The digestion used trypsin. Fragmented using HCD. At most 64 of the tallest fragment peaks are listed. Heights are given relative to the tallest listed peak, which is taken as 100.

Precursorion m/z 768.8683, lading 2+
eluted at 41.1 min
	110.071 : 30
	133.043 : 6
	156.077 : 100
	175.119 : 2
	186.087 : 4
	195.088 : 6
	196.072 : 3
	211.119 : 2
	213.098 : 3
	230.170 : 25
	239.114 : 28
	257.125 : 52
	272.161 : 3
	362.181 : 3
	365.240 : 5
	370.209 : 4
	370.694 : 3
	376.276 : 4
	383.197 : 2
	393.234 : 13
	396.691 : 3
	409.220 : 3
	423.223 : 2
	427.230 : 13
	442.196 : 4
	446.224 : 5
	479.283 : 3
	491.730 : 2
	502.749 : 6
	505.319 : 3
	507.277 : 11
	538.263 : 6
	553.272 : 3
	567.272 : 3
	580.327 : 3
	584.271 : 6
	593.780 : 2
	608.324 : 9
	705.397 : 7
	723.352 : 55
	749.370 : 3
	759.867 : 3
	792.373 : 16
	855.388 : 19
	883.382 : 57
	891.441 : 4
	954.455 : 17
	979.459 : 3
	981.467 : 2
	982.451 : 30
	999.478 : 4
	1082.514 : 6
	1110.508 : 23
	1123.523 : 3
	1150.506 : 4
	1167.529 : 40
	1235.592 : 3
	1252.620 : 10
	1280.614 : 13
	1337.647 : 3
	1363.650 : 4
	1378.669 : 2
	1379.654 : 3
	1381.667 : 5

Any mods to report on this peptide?
Yes, it bears a TMT 6/10/11-plex tag on the N-terminus and carbamidomethylation on C5.

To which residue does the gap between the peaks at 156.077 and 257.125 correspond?
The residue mass of threonine (T) is 101.048, which matches the gap of 101.048.

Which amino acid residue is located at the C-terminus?
That is histidine (H).

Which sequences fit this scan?
[TMT6plex]-YNTDC[Carbamidomethyl]VQGLTH (confidence 99%)

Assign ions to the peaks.
156.077 y1+
883.382 b5+
723.352 b4+
257.125 y2+
1167.529 b8+
110.071 imm H
982.451 b6+
239.114 y2-H2O+
230.170 intact tag
1110.508 b7+
855.388 a5+
954.455 a6+
393.234 b1+
427.230 y4+
1280.614 b9+
507.277 b2+
1252.620 a9+
608.324 b3+
538.263 y5-NH3+
133.043 imm C(cam)
1082.514 a7+
365.240 a1+
1381.667 b10+
370.209 y3+
1150.506 b8-NH3+
186.087 int(QG)
1363.650 b10-H2O+
759.867 p-H2O++
580.327 a3+
409.220 y4-H2O+
479.283 a2+
272.161 int(GLT)

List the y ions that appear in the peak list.
y1, y2, y3 and y4.

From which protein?
Sodium/potassium-transporting ATPase subunit alpha-3 (ATP1A3, P13637, Homo sapiens), residues 45 to 55; number of other genes with the same peptide: 1.

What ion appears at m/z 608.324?
m/z 608.324 is due to b3+, that is, the first 3 residues (YNT), charge 1+.